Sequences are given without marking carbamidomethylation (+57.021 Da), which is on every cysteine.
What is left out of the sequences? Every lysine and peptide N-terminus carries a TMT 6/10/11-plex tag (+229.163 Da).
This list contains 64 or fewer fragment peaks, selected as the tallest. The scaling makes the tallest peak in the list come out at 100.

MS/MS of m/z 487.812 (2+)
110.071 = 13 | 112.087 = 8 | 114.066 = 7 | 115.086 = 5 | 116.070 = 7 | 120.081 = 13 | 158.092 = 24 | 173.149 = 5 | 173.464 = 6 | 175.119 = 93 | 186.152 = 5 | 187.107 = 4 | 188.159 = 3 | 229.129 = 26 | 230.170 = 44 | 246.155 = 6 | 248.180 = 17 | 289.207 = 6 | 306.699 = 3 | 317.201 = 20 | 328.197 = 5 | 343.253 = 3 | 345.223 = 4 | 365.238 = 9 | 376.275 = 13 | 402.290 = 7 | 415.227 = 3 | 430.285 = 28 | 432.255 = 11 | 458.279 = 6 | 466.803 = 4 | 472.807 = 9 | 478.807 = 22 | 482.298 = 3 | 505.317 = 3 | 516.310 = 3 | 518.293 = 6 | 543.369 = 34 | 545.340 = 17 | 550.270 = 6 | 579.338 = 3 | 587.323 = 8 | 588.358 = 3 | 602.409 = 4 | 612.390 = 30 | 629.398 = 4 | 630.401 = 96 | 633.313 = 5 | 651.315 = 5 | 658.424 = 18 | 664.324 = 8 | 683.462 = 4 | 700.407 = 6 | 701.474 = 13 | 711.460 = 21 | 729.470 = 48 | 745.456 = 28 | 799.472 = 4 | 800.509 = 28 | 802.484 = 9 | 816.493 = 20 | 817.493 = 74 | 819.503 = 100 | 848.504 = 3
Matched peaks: 175.119 y1, 246.155 y2, 345.223 y3, 432.255 y4, 545.340 y5, 658.424 y6, 317.201 b1, 430.285 b2, 543.369 b3, 630.401 b4, 729.470 b5, 800.509 b6, 158.092 y1-NH3, 229.129 y2-NH3, 328.197 y3-NH3, 415.227 y4-NH3, 612.390 b4-H2O, 711.460 b5-H2O, 289.207 a1, 402.290 a2, 602.409 a4, 701.474 a5, 478.807 precursor-H2O(2+), 187.107 internal SV, 112.087 Imm-R-NH3, 230.170 intact tag
Match: SILSVAR
Estimated confidence: very likely, 90%
Close rivals: SLLSVAR, long shot, 5%
These differ only by I and L, which have the same mass.
Modifications: only the fixed ones; Molecular formula: C40[13C]4H80N11[15N]O12; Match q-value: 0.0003; Neutral mass: 973.609 Da; Order taken from the database: none

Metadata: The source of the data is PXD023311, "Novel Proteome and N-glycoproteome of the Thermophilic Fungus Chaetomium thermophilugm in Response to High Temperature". The origin of the sample is Thermochaetoides thermophila. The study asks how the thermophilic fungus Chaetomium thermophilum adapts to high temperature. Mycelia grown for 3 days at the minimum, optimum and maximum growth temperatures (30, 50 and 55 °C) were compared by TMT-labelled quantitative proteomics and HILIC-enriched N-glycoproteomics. The sample: strain: CGMCC 3.17990; material: mycelium; medium: CCM medium; time: 3 days growth; temperature: 30, 50 and 55 °C mixed in one TMT set; fraction: 13. Proteolytic enzyme: trypsin. The instrument was Q Exactive Plus, and the fragmentation method was HCD.